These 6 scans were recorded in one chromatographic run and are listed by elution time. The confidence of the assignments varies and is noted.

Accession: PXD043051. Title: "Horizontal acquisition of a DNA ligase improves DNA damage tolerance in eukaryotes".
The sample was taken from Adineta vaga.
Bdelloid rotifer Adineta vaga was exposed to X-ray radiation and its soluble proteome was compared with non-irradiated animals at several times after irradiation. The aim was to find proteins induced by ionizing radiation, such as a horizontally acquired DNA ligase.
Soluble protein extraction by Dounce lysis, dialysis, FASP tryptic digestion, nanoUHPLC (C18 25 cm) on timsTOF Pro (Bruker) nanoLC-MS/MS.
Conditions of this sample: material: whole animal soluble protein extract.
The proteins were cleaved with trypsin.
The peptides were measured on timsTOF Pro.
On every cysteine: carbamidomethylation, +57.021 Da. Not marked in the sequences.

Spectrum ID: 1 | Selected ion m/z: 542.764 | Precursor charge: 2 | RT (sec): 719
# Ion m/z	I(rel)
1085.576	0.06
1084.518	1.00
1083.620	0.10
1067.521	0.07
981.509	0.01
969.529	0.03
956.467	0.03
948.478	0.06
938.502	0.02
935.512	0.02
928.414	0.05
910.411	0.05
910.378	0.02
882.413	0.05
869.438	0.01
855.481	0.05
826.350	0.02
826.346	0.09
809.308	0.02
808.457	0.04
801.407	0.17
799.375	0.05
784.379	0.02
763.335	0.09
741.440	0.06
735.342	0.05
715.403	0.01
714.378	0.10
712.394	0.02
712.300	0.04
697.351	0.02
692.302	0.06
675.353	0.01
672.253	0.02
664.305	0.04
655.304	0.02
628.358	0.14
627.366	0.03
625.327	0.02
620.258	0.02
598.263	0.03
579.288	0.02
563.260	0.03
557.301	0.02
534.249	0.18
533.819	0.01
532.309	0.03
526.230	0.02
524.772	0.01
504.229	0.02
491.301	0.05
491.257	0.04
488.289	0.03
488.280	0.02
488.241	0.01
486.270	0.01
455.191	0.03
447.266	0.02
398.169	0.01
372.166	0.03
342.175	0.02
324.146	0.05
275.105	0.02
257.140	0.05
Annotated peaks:
precursor: 1084.52
precursor-NH3^2: 534.25
b(7): 763.34
b(6): 692.30
y(8): 928.41
b(8): 910.41
y(7): 799.38
a(8): 882.41
a(7): 735.34
a(6): 664.31
b(5): 563.26
y(5): 579.29
Candidates, best first: {"REGYGEAFR": 0.99}
Share of listed intensity explained: 47%
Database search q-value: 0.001

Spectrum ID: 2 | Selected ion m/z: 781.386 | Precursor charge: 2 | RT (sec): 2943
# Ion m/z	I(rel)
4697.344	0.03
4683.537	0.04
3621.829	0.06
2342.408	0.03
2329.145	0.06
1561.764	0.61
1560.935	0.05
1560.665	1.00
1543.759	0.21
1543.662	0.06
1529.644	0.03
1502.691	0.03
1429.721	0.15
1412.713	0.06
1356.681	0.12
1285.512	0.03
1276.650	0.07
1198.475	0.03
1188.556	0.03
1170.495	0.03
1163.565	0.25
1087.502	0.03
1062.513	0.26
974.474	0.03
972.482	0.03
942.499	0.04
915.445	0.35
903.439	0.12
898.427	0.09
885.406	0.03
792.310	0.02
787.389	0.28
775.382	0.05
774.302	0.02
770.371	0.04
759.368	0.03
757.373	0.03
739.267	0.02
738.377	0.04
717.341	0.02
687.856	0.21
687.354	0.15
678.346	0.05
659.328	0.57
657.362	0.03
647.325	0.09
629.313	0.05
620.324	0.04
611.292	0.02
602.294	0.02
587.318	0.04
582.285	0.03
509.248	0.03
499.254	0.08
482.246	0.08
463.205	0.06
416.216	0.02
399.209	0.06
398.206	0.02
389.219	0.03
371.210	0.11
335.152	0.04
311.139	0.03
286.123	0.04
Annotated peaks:
precursor: 1561.76
y(5): 659.33
y(7): 915.45
y(6): 787.39
y(8): 1062.51
y(9): 1163.57
y(11)^2 13C: 687.86
y(11)^2: 687.35
b(8): 903.44
y(11)-NH3: 1356.68
a(4): 371.21
y(7)-NH3: 898.43
b(6): 647.33
b(5)-H2O: 482.25
y(10): 1276.65
y(12)-H2O: 1412.71
b(4): 399.21
y(3): 463.21
b(6)-H2O: 629.31
b(7): 775.38
y(11)-H2O^2: 678.35
y(6)-NH3: 770.37
y(2): 335.15
int(PLTFQ): 587.32
b(3): 286.12
b(7)-H2O: 757.37
y(9)^2: 582.29
Candidates, best first: {"MGPLTFQQPVQCR": 0.99}
Share of listed intensity explained: 61%
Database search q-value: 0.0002

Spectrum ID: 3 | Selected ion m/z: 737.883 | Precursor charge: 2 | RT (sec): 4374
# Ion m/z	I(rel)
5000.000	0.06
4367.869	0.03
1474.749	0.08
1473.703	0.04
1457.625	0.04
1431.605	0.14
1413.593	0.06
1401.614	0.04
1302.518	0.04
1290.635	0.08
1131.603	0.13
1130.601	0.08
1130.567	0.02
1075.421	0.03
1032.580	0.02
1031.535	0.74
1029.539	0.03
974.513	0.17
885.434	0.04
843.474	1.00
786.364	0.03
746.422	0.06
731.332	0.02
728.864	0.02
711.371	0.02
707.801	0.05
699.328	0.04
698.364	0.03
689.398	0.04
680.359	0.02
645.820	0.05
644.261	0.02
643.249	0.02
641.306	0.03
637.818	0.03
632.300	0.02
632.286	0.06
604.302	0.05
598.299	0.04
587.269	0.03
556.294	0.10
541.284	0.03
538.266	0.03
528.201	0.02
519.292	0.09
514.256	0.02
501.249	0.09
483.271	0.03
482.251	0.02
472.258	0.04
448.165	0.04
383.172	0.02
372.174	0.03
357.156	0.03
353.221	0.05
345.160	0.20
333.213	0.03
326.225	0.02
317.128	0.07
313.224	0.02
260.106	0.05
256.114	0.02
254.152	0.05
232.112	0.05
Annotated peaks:
y(8): 843.47
y(10): 1031.54
b(3): 345.16
y(9): 974.51
b(5): 501.25
y(4): 519.29
y(12): 1290.64
y(11): 1130.60
precursor: 1474.75
int(CVG): 317.13
b(6): 632.29
y(7): 746.42
int(CV-CO): 232.11
int(CV): 260.11
y(12)^2: 645.82
int(CVGM): 448.17
y(6): 689.40
int(PGGLWS): 598.30
b(8): 786.36
y(3): 333.21
Candidates, best first: {"ALCVGMPGGLWSVK": 0.99}
Share of listed intensity explained: 65%
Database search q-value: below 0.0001

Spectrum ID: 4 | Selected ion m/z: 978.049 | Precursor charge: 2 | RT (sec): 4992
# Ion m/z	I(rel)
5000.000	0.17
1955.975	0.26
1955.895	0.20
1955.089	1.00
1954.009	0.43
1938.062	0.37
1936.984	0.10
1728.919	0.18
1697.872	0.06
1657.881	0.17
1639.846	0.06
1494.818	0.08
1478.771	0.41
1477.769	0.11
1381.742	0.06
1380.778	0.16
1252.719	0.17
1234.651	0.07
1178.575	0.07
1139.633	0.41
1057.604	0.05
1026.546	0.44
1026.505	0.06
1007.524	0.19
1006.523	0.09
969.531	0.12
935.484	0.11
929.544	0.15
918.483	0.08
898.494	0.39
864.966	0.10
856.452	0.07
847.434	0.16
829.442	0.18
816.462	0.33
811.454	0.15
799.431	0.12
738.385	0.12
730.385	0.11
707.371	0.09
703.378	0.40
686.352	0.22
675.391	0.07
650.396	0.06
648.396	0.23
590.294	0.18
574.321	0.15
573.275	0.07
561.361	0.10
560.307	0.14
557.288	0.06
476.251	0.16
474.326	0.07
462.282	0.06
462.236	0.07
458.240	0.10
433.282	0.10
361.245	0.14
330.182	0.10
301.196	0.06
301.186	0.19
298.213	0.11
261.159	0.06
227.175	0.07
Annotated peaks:
precursor: 1955.09
y(9): 1026.55
y(10): 1139.63
b(6): 703.38
y(8): 898.49
b(7): 816.46
y(6): 648.40
b(6)-NH3: 686.35
y(15): 1728.92
y(14)^2: 829.44
y(11): 1252.72
y(14): 1657.88
y(12): 1380.78
y(7): 811.45
b(8): 929.54
y(3): 361.25
b(7)-NH3: 799.43
precursor-NH3^2: 969.53
b(3): 298.21
y(15)^2: 864.97
y(5): 561.36
y(13): 1494.82
b(2): 227.18
y(4): 474.33
int(IAYN): 462.24
y(15)-NH3^2: 856.45
b(9): 1057.60
Candidates, best first: {"IIAYNQLLQSYSSLTLK": 0.99}
Share of listed intensity explained: 54%
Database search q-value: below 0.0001
Probably mixed in: FLSQPFQVAEVFTGTPGK (2+, m/z 977.01): b(2) 261.16, y(3) 301.19, b(4) 476.25, y(6) 560.31, y(7) 707.37, y(9) 935.48, y(10) 1006.52, y(14) 1477.77

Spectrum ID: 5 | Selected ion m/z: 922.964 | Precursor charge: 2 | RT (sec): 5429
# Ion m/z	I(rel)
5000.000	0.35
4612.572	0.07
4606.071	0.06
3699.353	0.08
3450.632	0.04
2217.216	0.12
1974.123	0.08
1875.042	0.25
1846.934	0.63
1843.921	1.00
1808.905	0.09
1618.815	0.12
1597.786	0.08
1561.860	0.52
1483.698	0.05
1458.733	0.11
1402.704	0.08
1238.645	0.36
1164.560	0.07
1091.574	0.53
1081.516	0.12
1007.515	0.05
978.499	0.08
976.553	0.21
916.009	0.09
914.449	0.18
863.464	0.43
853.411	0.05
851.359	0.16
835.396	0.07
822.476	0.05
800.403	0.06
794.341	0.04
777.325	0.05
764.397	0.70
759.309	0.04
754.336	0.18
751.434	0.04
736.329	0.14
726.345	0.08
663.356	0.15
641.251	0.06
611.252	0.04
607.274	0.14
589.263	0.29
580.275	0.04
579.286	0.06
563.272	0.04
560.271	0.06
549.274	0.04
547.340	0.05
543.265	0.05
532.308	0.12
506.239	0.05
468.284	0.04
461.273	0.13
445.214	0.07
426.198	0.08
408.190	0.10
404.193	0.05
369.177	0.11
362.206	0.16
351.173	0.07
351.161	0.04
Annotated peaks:
y(11): 1091.57
y(12): 1238.65
b(6)-H2O: 589.26
y(10): 976.55
b(7): 754.34
precursor-NH3^2: 914.45
y(4): 362.21
b(8)-H2O: 851.36
b(6): 607.27
b(7)-H2O: 736.33
y(5): 461.27
y(6): 532.31
y(14): 1458.73
b(4)-H2O: 369.18
a(7): 726.35
b(5)-H2O: 426.20
y(16)-NH3^2: 800.40
b(14): 1483.70
Candidates, best first: {"EVGTGYFDTVMLAVTGGK": 0.75, "EVGTGYFDTVLMAVTGGK": 0.15}
Two adjacent residues could be the other way round.

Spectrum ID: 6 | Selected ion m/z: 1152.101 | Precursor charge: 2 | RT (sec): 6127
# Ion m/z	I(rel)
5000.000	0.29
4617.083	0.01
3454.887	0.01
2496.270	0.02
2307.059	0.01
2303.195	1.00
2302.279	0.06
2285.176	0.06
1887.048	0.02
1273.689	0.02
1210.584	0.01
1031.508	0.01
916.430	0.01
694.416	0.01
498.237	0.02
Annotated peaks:
precursor: 2303.20
y(11): 1273.69
Candidates, best first: {"EKDGMWAVLSWLSVLANIDR": 0.60}